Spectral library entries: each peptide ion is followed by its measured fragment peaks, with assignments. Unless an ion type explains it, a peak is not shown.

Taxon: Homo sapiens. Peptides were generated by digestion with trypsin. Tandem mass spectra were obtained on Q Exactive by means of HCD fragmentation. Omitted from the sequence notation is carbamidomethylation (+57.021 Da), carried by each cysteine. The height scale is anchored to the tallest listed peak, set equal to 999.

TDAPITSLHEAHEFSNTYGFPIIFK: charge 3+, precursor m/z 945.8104
110.072	349	H immonium
120.082	245	F immonium
129.104	208	y1-H2O
136.077	220	Y immonium
147.114	200	y1
189.089	129	a2
217.083	999	b2
288.121	283	b3
294.182	455	y2
312.193	166	PIT internal
385.175	138	b4
407.268	243	y3
617.407	532	y5
821.503	338	y7
850.104	128	y22+++
850.438	334	y14++
984.559	274	y8
1075.530	160	y18++
1085.601	141	y9
1119.066	157	y19++
1161.084	152	y20-NH3++
1169.579	305	y20++
1199.636	173	y10
1274.660	233	y22++
1286.680	152	y11
1433.755	167	y12
Certainty: 99%